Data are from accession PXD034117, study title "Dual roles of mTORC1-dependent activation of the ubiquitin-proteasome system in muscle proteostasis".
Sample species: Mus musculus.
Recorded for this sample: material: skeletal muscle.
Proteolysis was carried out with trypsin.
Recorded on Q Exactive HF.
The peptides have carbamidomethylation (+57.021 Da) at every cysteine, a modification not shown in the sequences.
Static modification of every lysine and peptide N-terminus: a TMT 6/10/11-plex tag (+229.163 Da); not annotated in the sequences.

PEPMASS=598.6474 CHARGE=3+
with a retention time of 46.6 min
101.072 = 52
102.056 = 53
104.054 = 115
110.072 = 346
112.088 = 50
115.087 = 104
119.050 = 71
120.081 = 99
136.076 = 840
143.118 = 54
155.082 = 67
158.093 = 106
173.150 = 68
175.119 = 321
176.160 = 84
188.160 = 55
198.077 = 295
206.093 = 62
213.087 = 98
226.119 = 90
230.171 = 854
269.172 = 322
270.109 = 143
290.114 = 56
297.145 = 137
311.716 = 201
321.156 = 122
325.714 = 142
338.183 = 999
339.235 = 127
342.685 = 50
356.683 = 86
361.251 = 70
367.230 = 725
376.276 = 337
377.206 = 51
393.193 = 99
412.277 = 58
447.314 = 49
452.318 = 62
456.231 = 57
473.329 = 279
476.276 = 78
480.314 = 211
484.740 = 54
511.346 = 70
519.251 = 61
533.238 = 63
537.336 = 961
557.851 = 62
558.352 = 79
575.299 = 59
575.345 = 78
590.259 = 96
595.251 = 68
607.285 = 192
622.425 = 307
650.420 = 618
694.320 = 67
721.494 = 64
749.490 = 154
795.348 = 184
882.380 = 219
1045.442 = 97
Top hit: HIGLVYSGMGPDYR
Match confidence: near certain
Theoretical neutral mass: 1792.9133 Da
Mass error: +3.9 ppm
Share of listed intensity explained: 72%
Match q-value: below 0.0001
Protein match: Proteasome subunit alpha type-2 (Psma2, P49722)
Position in protein: 71-84
Organism: Mus musculus
Peak identities: 338.183 is y_2; 537.336 is b_3; 230.171 is tag ion; 136.076 is imm. Y; 367.230 is b_1; 650.420 is b_4; 110.072 is imm. H; 269.172 is b_3++; 175.119 is y_1; 622.425 is a_4; 882.380 is y_8; 480.314 is b_2; 607.285 is y_5; 795.348 is y_7; 749.490 is b_5; 270.109 is int(GPD); 325.714 is b_4++; 339.235 is a_1; 321.156 is y_2-NH3; 104.054 is imm. M; 158.093 is y_1-NH3; 213.087 is int(PD); 1045.442 is y_9; 590.259 is y_5-NH3; 155.082 is int(GP); 721.494 is a_5; 533.238 is y_4-NH3; 452.318 is a_2; 112.088 is imm. R-NH3